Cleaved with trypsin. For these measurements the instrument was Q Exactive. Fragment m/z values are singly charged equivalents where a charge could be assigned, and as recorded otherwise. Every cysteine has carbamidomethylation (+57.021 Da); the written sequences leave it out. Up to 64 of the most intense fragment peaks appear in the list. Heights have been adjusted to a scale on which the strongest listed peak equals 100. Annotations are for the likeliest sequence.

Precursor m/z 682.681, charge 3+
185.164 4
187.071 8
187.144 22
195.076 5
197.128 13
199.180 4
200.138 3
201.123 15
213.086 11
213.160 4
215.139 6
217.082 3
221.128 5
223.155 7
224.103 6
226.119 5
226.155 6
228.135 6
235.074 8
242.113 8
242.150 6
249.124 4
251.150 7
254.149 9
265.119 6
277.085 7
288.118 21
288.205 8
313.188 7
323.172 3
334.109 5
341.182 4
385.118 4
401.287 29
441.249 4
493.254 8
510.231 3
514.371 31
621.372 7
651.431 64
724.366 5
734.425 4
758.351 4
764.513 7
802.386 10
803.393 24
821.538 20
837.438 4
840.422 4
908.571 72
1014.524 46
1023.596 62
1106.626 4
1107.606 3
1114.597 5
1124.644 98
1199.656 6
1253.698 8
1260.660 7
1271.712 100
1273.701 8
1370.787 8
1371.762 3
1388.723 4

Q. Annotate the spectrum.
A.
288.205 → y2
401.287 → y3
514.371 → y4
651.431 → y5
764.513 → y6
821.538 → y7
908.571 → y8
1023.596 → y9
1124.644 → y10
1271.712 → y11
1370.787 → y12
734.425 → y13^2
288.118 → b3
1106.626 → y10-H2O
1107.606 → y10-NH3
1253.698 → y11-H2O
187.071 → GE internal
197.128 → PV internal
217.082 → TD internal
221.128 → FT-CO internal
223.155 → IH-CO internal
224.103 → SGP-H2O internal
235.074 → M[Oxidation]S internal
242.113 → SGP internal
249.124 → FT internal
251.150 → IH internal
254.149 → GPV internal
277.085 → EM[Oxidation] internal
334.109 → GEM[Oxidation] internal
341.182 → SGPV internal

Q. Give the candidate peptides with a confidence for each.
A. TGEM[Oxidation]SGPVFTDSGIHIILR - 99%